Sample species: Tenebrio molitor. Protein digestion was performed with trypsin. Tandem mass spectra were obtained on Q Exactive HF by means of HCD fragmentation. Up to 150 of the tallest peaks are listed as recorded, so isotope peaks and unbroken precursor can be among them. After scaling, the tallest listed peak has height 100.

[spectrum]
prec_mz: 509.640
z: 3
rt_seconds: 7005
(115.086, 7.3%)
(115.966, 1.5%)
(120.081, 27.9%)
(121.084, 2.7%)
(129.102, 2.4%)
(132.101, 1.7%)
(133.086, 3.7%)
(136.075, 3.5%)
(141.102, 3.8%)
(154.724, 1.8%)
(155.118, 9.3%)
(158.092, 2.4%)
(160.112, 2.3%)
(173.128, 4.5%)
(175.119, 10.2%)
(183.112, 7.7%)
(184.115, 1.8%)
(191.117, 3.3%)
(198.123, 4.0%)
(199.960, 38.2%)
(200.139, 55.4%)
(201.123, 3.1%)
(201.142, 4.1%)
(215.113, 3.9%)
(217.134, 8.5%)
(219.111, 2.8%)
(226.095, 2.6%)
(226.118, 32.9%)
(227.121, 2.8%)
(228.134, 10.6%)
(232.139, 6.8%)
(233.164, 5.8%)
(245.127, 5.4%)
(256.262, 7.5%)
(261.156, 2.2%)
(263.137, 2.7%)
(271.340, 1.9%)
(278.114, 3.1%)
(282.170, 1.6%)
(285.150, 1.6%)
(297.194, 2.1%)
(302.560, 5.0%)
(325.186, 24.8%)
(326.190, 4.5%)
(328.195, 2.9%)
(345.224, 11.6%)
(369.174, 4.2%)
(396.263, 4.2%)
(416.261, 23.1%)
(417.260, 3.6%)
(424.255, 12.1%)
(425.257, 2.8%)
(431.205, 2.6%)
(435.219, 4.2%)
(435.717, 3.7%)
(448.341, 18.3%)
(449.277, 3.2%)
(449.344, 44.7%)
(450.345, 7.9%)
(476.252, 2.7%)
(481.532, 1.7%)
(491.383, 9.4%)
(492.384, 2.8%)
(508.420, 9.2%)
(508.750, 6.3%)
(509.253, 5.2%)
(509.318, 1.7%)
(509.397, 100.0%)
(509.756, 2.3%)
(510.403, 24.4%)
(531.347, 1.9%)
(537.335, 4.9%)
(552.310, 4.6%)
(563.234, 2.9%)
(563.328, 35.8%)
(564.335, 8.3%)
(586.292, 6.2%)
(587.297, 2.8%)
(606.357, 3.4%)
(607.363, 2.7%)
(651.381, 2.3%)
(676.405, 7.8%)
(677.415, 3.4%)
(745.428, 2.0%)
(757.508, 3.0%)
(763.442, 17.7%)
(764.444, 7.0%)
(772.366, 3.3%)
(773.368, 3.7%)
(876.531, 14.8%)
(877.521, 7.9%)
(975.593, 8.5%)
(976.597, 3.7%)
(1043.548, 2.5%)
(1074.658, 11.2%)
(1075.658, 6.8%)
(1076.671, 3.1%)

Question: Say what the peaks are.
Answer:
120.081  imm(F)
121.084  imm(F) iso1
158.092  y1-NH3
173.128  int LS-CO
175.119  y1
183.112  int LS-H2O
184.115  int LS-H2O iso1
191.117  int FA-CO
198.123  int PQ-CO
200.139  a2
201.123  int LS
201.142  a2 iso1
215.113  y2-NH3
219.111  int FA
226.118  int PQ
227.121  int PQ iso1
228.134  b2
232.139  y2
282.170  y5^2
297.194  a3
325.186  b3
326.190  b3 iso1
328.195  y3-NH3
345.224  y3
416.261  y4
417.260  y4 iso1
424.255  int PQVV
425.257  int PQVV iso1
537.335  int PQVVL
552.310  b5
563.328  y5
564.335  y5 iso1
651.381  b6
676.405  y6
677.415  y6 iso1
745.428  y7-H2O
763.442  y7
764.444  y7 iso1
876.531  y8
975.593  y9
976.597  y9 iso1
1074.658  y10
1075.658  y10 iso1
1076.671  y10 iso2

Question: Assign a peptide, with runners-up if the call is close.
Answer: {"NIPQVVLSLFALGR": "99%"}

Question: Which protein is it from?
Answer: Calponin-homology (CH) domain-containing protein (GEV33_008924, A0A8J6HGR7), residues 95 to 108.

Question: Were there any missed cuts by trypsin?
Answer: No site was missed.

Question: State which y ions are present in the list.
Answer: y1, y2, y3, y4, y5, y6, y7, y8, y9 and y10.